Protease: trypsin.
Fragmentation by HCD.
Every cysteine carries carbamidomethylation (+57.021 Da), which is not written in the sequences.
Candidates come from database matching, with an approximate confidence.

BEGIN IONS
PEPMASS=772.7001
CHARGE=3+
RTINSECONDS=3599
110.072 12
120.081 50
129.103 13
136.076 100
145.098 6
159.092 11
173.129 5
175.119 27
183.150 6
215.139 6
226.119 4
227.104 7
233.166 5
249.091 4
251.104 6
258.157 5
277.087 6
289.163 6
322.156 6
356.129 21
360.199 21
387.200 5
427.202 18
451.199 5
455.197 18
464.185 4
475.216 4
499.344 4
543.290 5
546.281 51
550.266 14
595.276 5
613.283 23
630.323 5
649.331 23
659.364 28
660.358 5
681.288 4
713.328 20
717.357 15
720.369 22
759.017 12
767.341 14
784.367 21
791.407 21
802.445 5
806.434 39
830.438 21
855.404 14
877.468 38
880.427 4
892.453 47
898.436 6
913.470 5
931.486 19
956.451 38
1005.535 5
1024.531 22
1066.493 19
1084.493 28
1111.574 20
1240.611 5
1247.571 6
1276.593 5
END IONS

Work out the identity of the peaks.
136.08 -> imm Y, 175.12 -> y1, 226.12 -> b2, 258.16 -> y2-CH4SO, 322.16 -> y2, 356.13 -> b3-NH3, 387.20 -> y3-CH4SO, 451.20 -> y3, 455.20 -> b4-NH3, 550.27 -> y4, 613.28 -> PESLAD internal, 649.33 -> y5-CH4SO, 681.29 -> b6-NH3, 713.33 -> y5, 720.37 -> y6-CH4SO, 767.34 -> b7-H2O, 784.37 -> y6, 791.41 -> y7-CH4SO, 855.40 -> y7, 880.43 -> b8-H2O, 892.45 -> y8-CH4SO, 898.44 -> b8, 956.45 -> y8, 1005.54 -> y9-CH4SO, 1066.49 -> b10-H2O, 1084.49 -> b10, 1247.57 -> b11

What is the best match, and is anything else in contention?
QPM[Oxidation]VPESLADYITAAYVEM[Oxidation]R
Confidence: 0.99
Likely interfering peptide: DRLSASSLTM[Oxidation]ESFAFLWAGGR (3+, m/z 773.38): 289.16 -> y3, 360.20 -> y4, 543.29 -> b5, 546.28 -> y5, 630.32 -> b6, 659.36 -> y6, 717.36 -> b7, 806.43 -> y7, 830.44 -> b8, 877.47 -> y8, 931.49 -> b9, 1024.53 -> y9, 1111.57 -> y10, 1240.61 -> y11